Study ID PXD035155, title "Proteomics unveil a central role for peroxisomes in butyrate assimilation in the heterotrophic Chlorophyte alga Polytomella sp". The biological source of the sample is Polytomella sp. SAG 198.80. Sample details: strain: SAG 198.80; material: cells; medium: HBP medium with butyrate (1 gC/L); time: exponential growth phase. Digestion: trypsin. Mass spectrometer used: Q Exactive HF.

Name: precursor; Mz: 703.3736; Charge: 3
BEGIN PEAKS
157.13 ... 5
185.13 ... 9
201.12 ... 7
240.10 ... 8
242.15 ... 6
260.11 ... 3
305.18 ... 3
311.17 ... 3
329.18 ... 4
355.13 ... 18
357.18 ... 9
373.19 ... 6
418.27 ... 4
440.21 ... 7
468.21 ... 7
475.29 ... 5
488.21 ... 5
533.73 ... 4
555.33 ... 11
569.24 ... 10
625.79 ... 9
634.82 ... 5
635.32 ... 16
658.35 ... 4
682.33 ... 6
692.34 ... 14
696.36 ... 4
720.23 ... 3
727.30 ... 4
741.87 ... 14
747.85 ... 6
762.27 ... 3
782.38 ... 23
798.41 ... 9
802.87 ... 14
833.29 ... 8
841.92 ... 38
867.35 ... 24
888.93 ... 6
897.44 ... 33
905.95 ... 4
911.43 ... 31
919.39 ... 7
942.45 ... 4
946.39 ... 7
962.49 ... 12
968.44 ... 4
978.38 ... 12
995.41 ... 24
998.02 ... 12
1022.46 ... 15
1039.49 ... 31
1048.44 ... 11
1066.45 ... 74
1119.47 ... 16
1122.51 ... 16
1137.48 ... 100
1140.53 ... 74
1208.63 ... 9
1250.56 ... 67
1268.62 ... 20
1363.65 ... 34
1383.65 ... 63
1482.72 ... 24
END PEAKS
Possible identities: {"IALQSLVDKTQEFC[+57.0215]TGAVK": 0.99}
Molecular formula: C92H154N24O30S; Bonds covered: 14 of 18; Measured neutral mass: 2107.099 Da; Order not fixed by the main ion series: T15-K19
Labelled peaks:
BEGIN PEAKS
157.13 ... 5 a2
185.13 ... 9 b2
201.12 ... 7 int(SL)
240.10 ... 8 none
242.15 ... 6 int(LQ)
260.11 ... 3 none
305.18 ... 3 none
311.17 ... 3 int(LQS-18)
329.18 ... 4 int(LQS)
355.13 ... 18 none
357.18 ... 9 none
373.19 ... 6 none
418.27 ... 4 none
440.21 ... 7 none
468.21 ... 7 none
475.29 ... 5 y5
488.21 ... 5 none
533.73 ... 4 none
555.33 ... 11 none
569.24 ... 10 none
625.79 ... 9 none
634.82 ... 5 y11(2+)
635.32 ... 16 y6
658.35 ... 4 none
682.33 ... 6 none
692.34 ... 14 y12(2+)
696.36 ... 4 none
720.23 ... 3 none
727.30 ... 4 none
741.87 ... 14 y13(2+)
747.85 ... 6 none
762.27 ... 3 none
782.38 ... 23 y7
798.41 ... 9 y14(2+)
802.87 ... 14 none
833.29 ... 8 none
841.92 ... 38 y15(2+)
867.35 ... 24 none
888.93 ... 6 none
897.44 ... 33 y16-17(2+)
905.95 ... 4 y16(2+)
911.43 ... 31 y8
919.39 ... 7 none
942.45 ... 4 none
946.39 ... 7 none
962.49 ... 12 y17(2+)
968.44 ... 4 none
978.38 ... 12 none
995.41 ... 24 none
998.02 ... 12 y18(2+)
1022.46 ... 15 y9-17
1039.49 ... 31 y9
1048.44 ... 11 none
1066.45 ... 74 none
1119.47 ... 16 none
1122.51 ... 16 y10-18
1137.48 ... 100 none
1140.53 ... 74 y10
1208.63 ... 9 none
1250.56 ... 67 none
1268.62 ... 20 y11
1363.65 ... 34 none
1383.65 ... 63 y12
1482.72 ... 24 y13
END PEAKS